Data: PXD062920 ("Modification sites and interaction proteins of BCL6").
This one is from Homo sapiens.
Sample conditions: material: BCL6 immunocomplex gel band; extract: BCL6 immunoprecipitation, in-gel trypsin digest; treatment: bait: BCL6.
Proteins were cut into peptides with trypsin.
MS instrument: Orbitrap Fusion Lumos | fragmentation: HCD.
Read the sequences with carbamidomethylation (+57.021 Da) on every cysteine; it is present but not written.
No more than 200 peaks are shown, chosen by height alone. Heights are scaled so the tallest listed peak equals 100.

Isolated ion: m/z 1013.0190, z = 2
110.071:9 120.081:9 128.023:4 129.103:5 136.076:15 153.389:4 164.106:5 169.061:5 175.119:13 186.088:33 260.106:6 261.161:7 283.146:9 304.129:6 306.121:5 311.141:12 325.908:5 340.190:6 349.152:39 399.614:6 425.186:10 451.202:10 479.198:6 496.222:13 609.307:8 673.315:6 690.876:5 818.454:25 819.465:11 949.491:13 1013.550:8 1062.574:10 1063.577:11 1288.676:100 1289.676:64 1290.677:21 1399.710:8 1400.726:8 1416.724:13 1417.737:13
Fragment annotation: 120.081 is immonium F; 136.076 is immonium Y; 169.061 is b2-NH3; 175.119 is y1; 186.088 is b2; 261.161 is internal FL; 283.146 is internal YF-CO; 311.141 is internal YF; 340.190 is internal PEL; 349.152 is b3; 425.186 is internal NYF; 479.198 is b4-NH3; 496.222 is b4; 609.307 is b5; 818.454 is y7; 819.465 is y7 isotope; 949.491 is y8; 1062.574 is y9; 1063.577 is y9 isotope; 1288.676 is y11; 1289.676 is y11 isotope; 1290.677 is y11 2nd isotope; 1399.710 is y12-NH3; 1400.726 is y12-NH3 isotope; 1416.724 is y12; 1417.737 is y12 isotope
Call: ANYFLQPELMPSQLAFR - secure
Calculated monoisotopic mass: 2024.0190 Da | Share of listed intensity explained: 85% | Backbone bonds with an ion: 9 of 16 | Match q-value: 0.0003 | Protein: Nephrocystin-1 (NPHP1, O15259) | Species: Homo sapiens | Precursor neutral mass: 2024.023 Da